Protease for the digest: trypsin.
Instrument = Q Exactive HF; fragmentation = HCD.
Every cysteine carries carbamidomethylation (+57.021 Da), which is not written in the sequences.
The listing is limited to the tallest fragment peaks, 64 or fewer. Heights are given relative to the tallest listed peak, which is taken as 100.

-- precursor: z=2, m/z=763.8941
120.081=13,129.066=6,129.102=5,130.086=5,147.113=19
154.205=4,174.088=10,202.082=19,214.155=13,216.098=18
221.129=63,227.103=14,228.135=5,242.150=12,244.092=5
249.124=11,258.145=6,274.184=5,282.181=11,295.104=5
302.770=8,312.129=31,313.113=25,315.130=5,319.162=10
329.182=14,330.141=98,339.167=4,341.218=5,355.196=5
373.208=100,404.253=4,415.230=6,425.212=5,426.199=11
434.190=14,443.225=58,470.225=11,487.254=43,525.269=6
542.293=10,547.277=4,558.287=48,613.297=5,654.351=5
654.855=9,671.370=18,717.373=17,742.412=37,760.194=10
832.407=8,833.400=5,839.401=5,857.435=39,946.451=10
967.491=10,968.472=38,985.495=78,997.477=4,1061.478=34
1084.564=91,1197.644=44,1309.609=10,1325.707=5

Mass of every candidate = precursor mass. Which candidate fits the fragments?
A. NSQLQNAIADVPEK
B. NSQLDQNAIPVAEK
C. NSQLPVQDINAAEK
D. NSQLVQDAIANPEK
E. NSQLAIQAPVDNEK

Option D. Totals of matched b and y ions: 8 for A, 7 for B, 7 for C, 15 for D and 7 for E.

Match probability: 99%
Fragment annotation: 373.208 y3; 330.141 b3; 1084.564 y10; 985.495 y9; 443.225 b4; 558.287 y5; 1197.644 y11; 487.254 y4; 857.435 y8; 968.472 y9-NH3; 742.412 y7; 312.129 b3-H2O; 313.113 b3-NH3; 147.113 y1; 202.082 b2; 216.098 int SQ; 671.370 y6; 329.182 int SQL; 227.103 int PE; 214.155 int QL-CO; 242.150 int QL; 470.225 y4-NH3; 426.199 b4-NH3; 967.491 y9-H2O; 174.088 a2; 542.293 b5; 415.230 a4; 525.269 b5-NH3; 258.145 y2-H2O; 355.196 y3-H2O; 130.086 y1-NH3; 244.092 int QD; 129.102 y1-H2O; 315.130 int QDA; 228.135 int VQ; 341.218 int QLV; 654.351 y6-NH3; 425.212 b4-H2O; 1325.707 y12